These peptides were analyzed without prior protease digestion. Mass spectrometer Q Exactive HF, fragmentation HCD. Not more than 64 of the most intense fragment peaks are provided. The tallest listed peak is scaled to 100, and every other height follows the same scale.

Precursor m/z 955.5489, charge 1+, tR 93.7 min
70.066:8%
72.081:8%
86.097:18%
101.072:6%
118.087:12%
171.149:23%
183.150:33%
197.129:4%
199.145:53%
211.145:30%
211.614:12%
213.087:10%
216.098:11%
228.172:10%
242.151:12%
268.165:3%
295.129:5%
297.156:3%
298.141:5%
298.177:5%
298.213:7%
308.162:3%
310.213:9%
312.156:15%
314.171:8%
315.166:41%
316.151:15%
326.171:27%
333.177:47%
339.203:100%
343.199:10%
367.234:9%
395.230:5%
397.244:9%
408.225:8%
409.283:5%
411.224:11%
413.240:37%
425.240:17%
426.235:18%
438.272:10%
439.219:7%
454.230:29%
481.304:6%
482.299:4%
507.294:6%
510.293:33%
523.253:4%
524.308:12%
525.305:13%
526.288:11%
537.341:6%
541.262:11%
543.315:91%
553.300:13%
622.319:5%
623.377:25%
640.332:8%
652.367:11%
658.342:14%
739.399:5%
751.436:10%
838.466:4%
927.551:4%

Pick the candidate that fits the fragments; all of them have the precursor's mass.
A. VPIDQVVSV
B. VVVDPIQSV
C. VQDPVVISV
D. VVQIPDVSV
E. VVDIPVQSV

B, VVVDPIQSV. Number of matched b and y ions: 8 for A, 11 for B, 3 for C, 6 for D and 8 for E.

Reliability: firm
Peak labels:
y1: 118.087
y3: 333.177
y5: 543.315
y6: 658.342
b2: 199.145
b3: 298.213
b4: 413.240
b5: 510.293
b6: 623.377
b7: 751.436
b8: 838.466
y3-18: 315.166
y5-18: 525.305
y5-17: 526.288
y6-18: 640.332
y7-18: 739.399
b4-18: 395.230
a2: 171.149
a5: 482.299
internal-PI-28: 183.150
internal-PI: 211.145
internal-DP: 213.087
internal-QS: 216.098
internal-IQ: 242.151
internal-VDP: 312.156
internal-VVD: 314.171
internal-DPI: 326.171
internal-PIQ: 339.203
internal-VVDP: 411.224
internal-VDPI: 425.240
internal-PIQS: 426.235
internal-DPIQ: 454.230
Imm-P: 70.066
Imm-V: 72.081
Imm-L/I: 86.097
Imm-Q: 101.072